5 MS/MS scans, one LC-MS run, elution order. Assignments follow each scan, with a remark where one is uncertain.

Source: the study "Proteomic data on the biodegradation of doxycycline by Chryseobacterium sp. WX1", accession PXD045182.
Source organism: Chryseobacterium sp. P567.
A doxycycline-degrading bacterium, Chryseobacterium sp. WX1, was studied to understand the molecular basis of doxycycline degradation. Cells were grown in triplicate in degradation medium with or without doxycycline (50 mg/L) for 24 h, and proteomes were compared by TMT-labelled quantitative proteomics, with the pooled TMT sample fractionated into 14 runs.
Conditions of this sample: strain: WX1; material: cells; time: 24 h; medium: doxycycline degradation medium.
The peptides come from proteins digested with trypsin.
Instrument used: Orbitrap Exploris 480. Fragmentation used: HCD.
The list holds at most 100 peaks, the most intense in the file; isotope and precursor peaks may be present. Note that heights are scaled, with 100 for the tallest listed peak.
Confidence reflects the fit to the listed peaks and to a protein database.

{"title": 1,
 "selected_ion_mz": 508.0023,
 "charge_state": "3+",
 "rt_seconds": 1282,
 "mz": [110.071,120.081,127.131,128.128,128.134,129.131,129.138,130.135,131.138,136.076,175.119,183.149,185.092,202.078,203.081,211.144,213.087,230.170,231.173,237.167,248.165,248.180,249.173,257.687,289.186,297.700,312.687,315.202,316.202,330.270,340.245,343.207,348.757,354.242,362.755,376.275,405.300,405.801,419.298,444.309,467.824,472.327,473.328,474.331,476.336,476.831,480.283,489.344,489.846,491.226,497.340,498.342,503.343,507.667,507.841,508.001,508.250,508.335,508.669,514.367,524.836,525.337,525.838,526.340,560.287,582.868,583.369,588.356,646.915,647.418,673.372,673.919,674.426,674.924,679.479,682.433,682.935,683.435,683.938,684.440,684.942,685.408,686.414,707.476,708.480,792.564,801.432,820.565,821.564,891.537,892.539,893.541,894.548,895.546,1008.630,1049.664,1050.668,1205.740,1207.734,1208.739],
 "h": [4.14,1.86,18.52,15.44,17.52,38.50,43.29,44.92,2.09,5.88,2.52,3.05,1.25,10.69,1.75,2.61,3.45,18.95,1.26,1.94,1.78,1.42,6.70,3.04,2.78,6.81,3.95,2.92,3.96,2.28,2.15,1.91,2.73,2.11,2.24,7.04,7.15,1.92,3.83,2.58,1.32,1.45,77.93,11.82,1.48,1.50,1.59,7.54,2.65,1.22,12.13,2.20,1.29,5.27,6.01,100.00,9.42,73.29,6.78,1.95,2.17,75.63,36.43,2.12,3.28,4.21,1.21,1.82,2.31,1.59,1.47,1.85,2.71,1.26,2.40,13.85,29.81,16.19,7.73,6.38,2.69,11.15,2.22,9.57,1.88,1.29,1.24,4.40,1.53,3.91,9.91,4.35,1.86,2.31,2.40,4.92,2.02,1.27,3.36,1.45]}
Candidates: {"(tmt)-KRPLLPDPK(tmt)": "85%"}
Modified residues: a TMT 6/10/11-plex tag on the N-terminus and a TMT 6/10/11-plex tag on K9
Monoisotopic mass: 1520.9808 Da
Neutral mass: 1520.985 Da
Peak annotations:
- 127.13: reporter ion
- 128.13: reporter ion
- 128.13: reporter ion
- 129.13: reporter ion
- 129.14: reporter ion
- 130.14: reporter ion
- 131.14: reporter ion
- 183.15: int(PL-CO)
- 185.09: int(PD-CO)
- 211.14: int(PL)
- 213.09: int(PD)
- 230.17: whole tag
- 231.17: whole tag isotope
- 237.17: y2^2
- 249.17: b2-NH3^2
- 257.69: b2^2
- 297.70: b3-NH3^2
- 330.27: a1
- 343.21: y4^2
- 354.24: b4-NH3^2
- 362.76: b4^2
- 376.28: y1
- 419.30: b5^2
- 467.82: b6^2
- 473.33: y2
- 474.33: y2 isotope
- 497.34: b2-NH3
- 498.34: b2-NH3 isotope
- 508.00: p^3
- 508.34: p^3 isotope
- 508.67: p^3 2nd isotope
- 514.37: b2
- 525.34: b7^2
- 525.84: b7^2 isotope
- 526.34: b7^2 2nd isotope
- 582.87: y8^2
- 583.37: y8^2 isotope
- 588.36: y3
- 685.41: y4
- 686.41: y4 isotope
- 707.48: b4-NH3
- 708.48: b4-NH3 isotope
- 820.57: b5-NH3
- 821.56: b5-NH3 isotope
- 1008.63: y7
- 1049.66: b7
- 1050.67: b7 isotope

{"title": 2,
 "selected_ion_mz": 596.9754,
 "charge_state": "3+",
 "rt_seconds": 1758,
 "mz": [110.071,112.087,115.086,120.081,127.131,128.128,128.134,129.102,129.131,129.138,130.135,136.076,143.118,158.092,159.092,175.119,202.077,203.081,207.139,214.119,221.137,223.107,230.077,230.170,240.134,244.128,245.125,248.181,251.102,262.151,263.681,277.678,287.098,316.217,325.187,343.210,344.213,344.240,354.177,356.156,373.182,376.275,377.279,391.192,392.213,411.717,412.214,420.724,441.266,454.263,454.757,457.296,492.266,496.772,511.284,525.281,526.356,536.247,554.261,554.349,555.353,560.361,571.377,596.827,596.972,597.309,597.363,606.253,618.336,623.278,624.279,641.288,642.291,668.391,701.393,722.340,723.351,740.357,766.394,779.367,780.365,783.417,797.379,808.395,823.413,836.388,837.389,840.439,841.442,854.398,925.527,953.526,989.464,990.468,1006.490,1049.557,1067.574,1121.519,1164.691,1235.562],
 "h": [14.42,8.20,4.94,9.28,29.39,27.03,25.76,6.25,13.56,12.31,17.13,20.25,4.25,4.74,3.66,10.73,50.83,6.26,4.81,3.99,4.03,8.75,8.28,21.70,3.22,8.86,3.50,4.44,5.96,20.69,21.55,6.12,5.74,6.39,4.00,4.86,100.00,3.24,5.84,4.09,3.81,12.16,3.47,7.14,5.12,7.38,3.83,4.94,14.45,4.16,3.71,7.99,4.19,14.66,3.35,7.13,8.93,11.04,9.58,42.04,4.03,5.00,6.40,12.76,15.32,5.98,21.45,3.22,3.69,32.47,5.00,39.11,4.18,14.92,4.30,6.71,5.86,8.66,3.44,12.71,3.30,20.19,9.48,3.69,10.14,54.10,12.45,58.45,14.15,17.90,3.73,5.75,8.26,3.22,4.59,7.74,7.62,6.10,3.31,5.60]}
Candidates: no peptide assigned
Neutral mass: 1787.904 Da

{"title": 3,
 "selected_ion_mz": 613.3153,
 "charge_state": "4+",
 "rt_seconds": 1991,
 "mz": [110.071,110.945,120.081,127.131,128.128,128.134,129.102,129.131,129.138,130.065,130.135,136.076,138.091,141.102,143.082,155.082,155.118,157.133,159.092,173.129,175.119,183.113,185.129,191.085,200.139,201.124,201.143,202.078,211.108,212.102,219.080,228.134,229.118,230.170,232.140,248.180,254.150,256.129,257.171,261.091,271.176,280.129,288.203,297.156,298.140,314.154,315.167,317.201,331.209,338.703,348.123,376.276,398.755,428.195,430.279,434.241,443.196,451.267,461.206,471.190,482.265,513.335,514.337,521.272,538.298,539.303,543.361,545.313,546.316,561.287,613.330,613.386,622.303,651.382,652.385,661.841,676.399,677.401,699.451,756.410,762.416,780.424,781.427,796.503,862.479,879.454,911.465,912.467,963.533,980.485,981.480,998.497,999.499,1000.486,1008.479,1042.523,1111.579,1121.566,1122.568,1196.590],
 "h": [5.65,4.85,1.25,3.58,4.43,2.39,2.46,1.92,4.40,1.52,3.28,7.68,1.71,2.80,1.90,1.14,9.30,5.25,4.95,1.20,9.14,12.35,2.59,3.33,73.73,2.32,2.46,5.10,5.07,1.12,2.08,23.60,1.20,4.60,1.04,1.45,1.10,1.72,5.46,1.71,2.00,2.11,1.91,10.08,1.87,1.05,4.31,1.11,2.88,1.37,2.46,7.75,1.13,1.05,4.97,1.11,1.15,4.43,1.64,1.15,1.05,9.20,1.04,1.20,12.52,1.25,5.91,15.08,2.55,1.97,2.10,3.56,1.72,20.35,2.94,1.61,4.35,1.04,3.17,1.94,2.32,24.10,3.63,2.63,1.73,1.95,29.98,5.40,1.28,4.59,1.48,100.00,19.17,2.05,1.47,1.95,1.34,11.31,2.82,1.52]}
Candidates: {"SIDPNEDK(tmt)DLMTWYHK(tmt)": "90%"}
Modified residues: a TMT 6/10/11-plex tag on K8 and a TMT 6/10/11-plex tag on K16
Monoisotopic mass: 2449.2353 Da
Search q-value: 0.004
From protein: Peptidase S8 (EU348_16830, A0A411DQV9)
Position in protein: 26-41
Neutral mass: 2449.232 Da
Peak annotations:
- 110.07: imm H
- 127.13: reporter ion
- 128.13: reporter ion
- 128.13: reporter ion
- 129.13: reporter ion
- 129.14: reporter ion
- 130.14: reporter ion
- 136.08: imm Y
- 159.09: imm W
- 173.13: a2
- 183.11: b2-H2O
- 201.12: b2
- 230.17: whole tag
- 257.17: y2^2
- 298.14: b3-H2O
- 338.70: y3^2
- 376.28: y1
- 482.27: y5^2
- 513.34: y2
- 514.34: y2 isotope
- 622.30: b9^2
- 661.84: y8^2
- 676.40: y3
- 677.40: y3 isotope
- 862.48: y4
- 963.53: y5

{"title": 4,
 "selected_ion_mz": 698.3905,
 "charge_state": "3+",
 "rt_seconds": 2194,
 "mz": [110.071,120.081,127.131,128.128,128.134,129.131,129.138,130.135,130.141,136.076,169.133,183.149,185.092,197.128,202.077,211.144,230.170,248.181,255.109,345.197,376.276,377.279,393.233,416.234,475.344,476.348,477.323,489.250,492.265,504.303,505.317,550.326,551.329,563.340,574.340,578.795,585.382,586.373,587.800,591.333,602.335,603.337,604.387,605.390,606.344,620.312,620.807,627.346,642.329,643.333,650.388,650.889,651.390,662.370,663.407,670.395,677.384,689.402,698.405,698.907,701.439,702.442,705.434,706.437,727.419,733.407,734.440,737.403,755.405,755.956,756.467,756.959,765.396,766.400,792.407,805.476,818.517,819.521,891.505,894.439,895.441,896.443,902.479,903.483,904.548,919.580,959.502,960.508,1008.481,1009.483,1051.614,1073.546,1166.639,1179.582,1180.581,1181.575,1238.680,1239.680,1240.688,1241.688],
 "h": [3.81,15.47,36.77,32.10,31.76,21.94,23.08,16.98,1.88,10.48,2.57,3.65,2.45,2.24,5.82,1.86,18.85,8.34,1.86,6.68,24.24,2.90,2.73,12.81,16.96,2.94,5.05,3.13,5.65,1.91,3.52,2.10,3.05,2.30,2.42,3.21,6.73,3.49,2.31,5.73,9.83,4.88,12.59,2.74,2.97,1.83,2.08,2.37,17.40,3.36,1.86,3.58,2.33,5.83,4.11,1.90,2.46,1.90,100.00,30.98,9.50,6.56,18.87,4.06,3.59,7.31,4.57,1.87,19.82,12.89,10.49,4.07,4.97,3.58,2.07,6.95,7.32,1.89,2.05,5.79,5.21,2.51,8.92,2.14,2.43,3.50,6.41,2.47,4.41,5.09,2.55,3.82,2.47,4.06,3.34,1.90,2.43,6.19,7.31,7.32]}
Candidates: {"(tmt)-ADPEIFGNTTLTEVK(tmt)": "70%", "(tmt)-ADPELFGNTTLTEVK(tmt)": "30%"}
Leucine and isoleucine cannot be told apart here.
Neutral mass: 2092.150 Da
Peak annotations (top candidate):
- 120.08: imm F
- 127.13: reporter ion
- 128.13: reporter ion
- 128.13: reporter ion
- 129.13: reporter ion
- 129.14: reporter ion
- 130.14: reporter ion
- 130.14: reporter ion
- 230.17: whole tag
- 376.28: y1
- 377.28: y1 isotope
- 416.23: b2
- 475.34: y2
- 476.35: y2 isotope
- 586.37: y3-H2O
- 604.39: y3
- 605.39: y3 isotope
- 642.33: b4
- 643.33: b4 isotope
- 705.43: y4
- 706.44: y4 isotope
- 737.40: b5-H2O
- 818.52: y5
- 819.52: y5 isotope
- 902.48: b6
- 903.48: b6 isotope
- 959.50: b7
- 960.51: b7 isotope
- 1073.55: b8

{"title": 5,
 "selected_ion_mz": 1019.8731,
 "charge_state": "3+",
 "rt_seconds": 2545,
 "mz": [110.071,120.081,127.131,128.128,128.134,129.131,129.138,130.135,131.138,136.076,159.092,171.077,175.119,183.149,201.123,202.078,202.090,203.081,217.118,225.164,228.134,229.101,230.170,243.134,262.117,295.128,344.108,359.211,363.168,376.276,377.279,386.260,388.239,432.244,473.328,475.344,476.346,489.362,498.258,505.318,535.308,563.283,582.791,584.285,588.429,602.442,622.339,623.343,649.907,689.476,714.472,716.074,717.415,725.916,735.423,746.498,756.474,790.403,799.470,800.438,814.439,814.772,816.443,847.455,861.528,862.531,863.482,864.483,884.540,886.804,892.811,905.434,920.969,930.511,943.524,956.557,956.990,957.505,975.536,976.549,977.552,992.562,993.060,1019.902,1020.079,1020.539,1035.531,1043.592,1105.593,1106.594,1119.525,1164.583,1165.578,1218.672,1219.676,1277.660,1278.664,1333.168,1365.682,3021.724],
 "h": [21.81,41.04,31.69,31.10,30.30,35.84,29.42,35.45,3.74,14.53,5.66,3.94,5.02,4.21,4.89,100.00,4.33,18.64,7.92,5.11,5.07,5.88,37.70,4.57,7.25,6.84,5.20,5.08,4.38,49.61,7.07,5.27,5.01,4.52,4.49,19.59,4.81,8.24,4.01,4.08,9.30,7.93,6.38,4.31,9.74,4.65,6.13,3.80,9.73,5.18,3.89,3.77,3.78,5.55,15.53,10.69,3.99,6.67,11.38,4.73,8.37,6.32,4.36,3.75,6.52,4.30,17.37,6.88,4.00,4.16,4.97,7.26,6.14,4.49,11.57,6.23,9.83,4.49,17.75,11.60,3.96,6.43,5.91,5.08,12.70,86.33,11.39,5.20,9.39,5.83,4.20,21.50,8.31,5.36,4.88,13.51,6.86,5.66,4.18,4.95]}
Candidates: {"(tmt)-SAFSLQGDELSTFNLLEDDGTIVK(tmt)": "90%"}
Modified residues: a TMT 6/10/11-plex tag on the N-terminus and a TMT 6/10/11-plex tag on K24
Monoisotopic mass: 3056.5960 Da
Neutral mass: 3056.597 Da
Peak annotations:
- 120.08: imm F
- 127.13: reporter ion
- 128.13: reporter ion
- 128.13: reporter ion
- 129.13: reporter ion
- 129.14: reporter ion
- 130.14: reporter ion
- 131.14: reporter ion
- 230.17: whole tag
- 363.17: int(TFN)
- 376.28: y1
- 377.28: y1 isotope
- 388.24: b2
- 475.34: y2
- 476.35: y2 isotope
- 535.31: b3
- 588.43: y3
- 622.34: b4
- 623.34: b4 isotope
- 689.48: y4
- 717.42: b5-H2O
- 735.42: b5
- 746.50: y5
- 847.46: y13^2
- 861.53: y6
- 862.53: y6 isotope
- 863.48: b6
- 864.48: b6 isotope
- 1035.53: b8
- 1105.59: y8
- 1106.59: y8 isotope
- 1164.58: b9
- 1165.58: b9 isotope
- 1218.67: y9
- 1219.68: y9 isotope
- 1277.66: b10
- 1278.66: b10 isotope